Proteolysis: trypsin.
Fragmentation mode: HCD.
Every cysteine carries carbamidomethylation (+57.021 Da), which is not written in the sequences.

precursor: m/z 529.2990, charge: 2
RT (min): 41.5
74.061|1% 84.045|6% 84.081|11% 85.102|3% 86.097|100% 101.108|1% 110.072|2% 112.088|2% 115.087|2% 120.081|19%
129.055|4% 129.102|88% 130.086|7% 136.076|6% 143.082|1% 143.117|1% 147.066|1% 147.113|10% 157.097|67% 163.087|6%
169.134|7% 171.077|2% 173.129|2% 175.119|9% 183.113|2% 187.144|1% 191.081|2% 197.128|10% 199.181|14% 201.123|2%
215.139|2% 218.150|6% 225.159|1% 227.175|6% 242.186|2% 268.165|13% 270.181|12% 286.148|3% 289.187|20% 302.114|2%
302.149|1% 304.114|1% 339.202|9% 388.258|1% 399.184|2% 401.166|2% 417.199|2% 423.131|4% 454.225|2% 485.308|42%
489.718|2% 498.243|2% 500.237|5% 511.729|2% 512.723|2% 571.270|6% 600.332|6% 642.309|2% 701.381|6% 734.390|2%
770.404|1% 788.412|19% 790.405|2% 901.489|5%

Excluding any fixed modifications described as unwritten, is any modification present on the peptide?
Yes. On the peptide: carbamylation on the N-terminus.

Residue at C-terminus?
Lysine [K].

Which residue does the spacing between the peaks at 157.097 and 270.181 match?
The distance between the peaks is 113.084, which fits the residue mass of leucine or isoleucine (L/I), 113.084.

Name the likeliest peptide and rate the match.
[+43.0058]-LLSTDPVAAK 99%

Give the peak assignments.
T immonium: 74.061
K-NH3 immonium: 84.081
L/I immonium: 86.097
K immonium: 101.108
int(AA-CO): 115.087
a1: 129.102
y1-NH3: 130.086
int(AA): 143.082
y1: 147.113
b1: 157.097
int(PV-CO): 169.134
int(PV): 197.128
y2-NH3: 201.123
y2: 218.150
a2: 242.186
int(PVA): 268.165
b2: 270.181
y3: 289.187
int(STD): 304.114
b3-H2O: 339.202
y4: 388.258
int(STDP): 401.166
int(LSTD): 417.199
y5: 485.308
y6: 600.332
y7: 701.381
y8-H2O: 770.404
y8: 788.412

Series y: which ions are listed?
y1, y2, y3, y4, y5, y6, y7 and y8.